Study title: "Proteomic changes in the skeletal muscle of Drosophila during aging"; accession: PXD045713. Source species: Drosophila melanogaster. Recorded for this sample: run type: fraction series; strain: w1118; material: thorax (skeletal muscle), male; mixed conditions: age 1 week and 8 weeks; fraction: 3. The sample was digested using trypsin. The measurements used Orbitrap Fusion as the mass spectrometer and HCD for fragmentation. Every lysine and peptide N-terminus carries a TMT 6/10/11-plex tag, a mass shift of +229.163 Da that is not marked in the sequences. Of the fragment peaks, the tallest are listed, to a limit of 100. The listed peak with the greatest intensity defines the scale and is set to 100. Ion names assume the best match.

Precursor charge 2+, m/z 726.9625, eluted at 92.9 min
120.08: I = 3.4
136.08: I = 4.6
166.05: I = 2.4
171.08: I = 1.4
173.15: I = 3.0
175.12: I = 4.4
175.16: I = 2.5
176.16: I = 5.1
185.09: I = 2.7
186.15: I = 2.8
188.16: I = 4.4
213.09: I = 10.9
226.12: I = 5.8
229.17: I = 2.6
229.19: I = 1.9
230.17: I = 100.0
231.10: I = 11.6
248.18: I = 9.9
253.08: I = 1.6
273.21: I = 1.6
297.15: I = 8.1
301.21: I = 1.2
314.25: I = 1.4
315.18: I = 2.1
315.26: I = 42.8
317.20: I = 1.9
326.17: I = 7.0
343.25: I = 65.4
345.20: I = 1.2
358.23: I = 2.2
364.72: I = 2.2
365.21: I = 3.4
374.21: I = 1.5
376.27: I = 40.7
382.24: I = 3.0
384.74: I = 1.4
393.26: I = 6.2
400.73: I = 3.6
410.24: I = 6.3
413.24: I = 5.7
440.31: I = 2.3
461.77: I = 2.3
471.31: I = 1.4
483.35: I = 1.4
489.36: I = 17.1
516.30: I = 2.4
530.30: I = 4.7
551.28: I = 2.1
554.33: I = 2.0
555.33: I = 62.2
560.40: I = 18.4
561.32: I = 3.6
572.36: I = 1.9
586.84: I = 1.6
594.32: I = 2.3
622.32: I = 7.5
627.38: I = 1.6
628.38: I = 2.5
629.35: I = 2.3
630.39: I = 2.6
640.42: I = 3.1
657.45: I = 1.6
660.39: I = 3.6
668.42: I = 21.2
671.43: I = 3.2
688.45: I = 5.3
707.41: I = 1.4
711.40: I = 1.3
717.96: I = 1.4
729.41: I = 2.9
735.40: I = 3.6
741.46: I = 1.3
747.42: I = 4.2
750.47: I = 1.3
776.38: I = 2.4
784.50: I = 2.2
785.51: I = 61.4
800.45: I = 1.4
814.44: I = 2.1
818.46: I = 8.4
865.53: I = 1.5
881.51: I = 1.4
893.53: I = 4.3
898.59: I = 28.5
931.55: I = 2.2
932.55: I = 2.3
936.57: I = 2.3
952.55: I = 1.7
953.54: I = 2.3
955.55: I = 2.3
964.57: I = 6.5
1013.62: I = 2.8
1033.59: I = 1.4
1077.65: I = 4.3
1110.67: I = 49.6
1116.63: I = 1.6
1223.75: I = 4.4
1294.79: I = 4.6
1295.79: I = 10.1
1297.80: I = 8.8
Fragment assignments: {"376.27": "y1", "489.36": "y2", "560.40": "y3", "688.45": "y4", "785.51": "y5", "393.26": "y5^2+", "898.59": "y6", "1013.62": "y7", "1110.67": "y8", "343.25": "b1", "440.31": "b2", "555.33": "b3", "668.42": "b4", "893.53": "b6", "964.57": "b7", "1077.65": "b8", "671.43": "y4-NH3", "384.74": "y5-NH3^2+", "315.26": "a1", "640.42": "a4", "865.53": "a6", "936.57": "a7", "717.96": "prec-H2O^2+", "185.09": "internal-PD-CO", "213.09": "internal-PD", "226.12": "internal-PQ", "297.15": "internal-PQA", "326.17": "internal-PDL", "410.24": "internal-LPQA", "551.28": "internal-PDLPQ", "622.32": "internal-PDLPQA", "230.17": "cleaved tag"}
Proposed peptides: {"LPDLPQAIK": "99%"}
Modifications: only the fixed ones
Mass error: -0.9 ppm
Cleavages seen: 8 of 8
Protein match: Adaptor protein complex AP-3 small chain sigma3 (or, Q9W1E8)
Position in protein: 179-187
Taxon: Drosophila melanogaster
Observed mass: 1451.910 Da